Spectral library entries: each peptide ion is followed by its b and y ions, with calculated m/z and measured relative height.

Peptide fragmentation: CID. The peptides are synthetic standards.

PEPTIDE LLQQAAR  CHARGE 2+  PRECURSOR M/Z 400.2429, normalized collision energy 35
573.310=100 <y5>
287.159=36 <y5^2>
227.175=30 <b2>
445.252=30 <y4>
317.193=11 <y3>
355.234=11 <b3>
246.156=10 <y2>
343.701=10 <y6^2>
175.119=6 <y1>
554.330=5 <b5>
686.394=5 <y6>
483.293=3 <b4>
625.367=3 <b6>

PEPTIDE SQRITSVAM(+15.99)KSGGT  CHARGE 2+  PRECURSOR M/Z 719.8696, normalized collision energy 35
772.431=100 <b7>
990.504=100 <b9>
603.319=90 <b11^2>
843.468=70 <b8>
449.235=50 <y5>
667.308=50 <y7>
586.331=40 <b5>
631.830=40 <b12^2>
660.340=30 <b13^2>
559.803=20 <b10^2>
596.271=20 <y6>
673.363=20 <b6>
766.376=20 <y8>
1118.599=20 <b10>
485.283=10 <b4>
612.324=10 <y12^2>
853.408=10 <y9>

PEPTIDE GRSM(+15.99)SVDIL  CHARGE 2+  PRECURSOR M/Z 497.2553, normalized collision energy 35
431.708=100 <b8^2>
862.409=18 <b8>
749.325=12 <b7>
634.298=8 <b6>
245.186=4 <y2>
360.213=3 <y3>
375.166=3 <b7^2>
448.197=1 <b4>

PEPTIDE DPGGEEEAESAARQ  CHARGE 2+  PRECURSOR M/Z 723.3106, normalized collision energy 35
532.284=100 <y5>
650.276=95 <b13^2>
990.449=76 <y9>
714.258=71 <b7>
732.363=67 <y7>
914.337=67 <b9>
661.326=64 <y6>
665.797=62 <y13^2>
861.406=59 <y8>
785.295=44 <b8>
374.215=36 <y3>
585.215=36 <b6>
456.173=35 <b5>
445.252=33 <y4>
1299.545=32 <b13>
1143.444=26 <b12>
1072.406=25 <b11>
1119.491=23 <y10>
1001.369=22 <b10>
303.178=21 <y2>
1176.513=21 <y11>
1233.534=19 <y12>
327.130=9 <b4>
617.271=7 <y12^2>
270.108=6 <b3>
213.087=3 <b2>

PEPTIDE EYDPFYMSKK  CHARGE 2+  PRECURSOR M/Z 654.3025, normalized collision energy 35
450.736=100 <y7^2>
900.465=58 <y7>
508.250=27 <y8^2>
589.781=27 <y9^2>
1015.492=16 <y8>
275.208=14 <y2>
493.280=11 <y4>
408.140=8 <b3>
362.240=7 <y3>
803.412=5 <y6>
581.250=4 <b9^2>
815.325=4 <b6>
1161.492=4 <b9>
293.113=3 <b2>
505.193=3 <b4>
946.365=3 <b7>
328.675=2 <y5^2>
402.210=2 <y6^2>
1033.397=1 <b8>

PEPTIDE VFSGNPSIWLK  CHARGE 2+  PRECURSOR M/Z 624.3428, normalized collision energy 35
602.293=100 <b6>
743.445=37 <y6>
857.488=17 <y7>
914.509=16 <y8>
446.276=13 <y3>
505.241=11 <b5>
574.809=8 <y10^2>
802.409=7 <b8>
1101.573=7 <b10>
559.360=6 <y4>
988.489=6 <b9>
260.197=5 <y2>
334.176=5 <b3>
391.198=4 <b4>
429.248=4 <y7^2>
501.274=4 <y9^2>
1001.541=3 <y9>
457.758=2 <y8^2>
646.392=2 <y5>
689.325=2 <b7>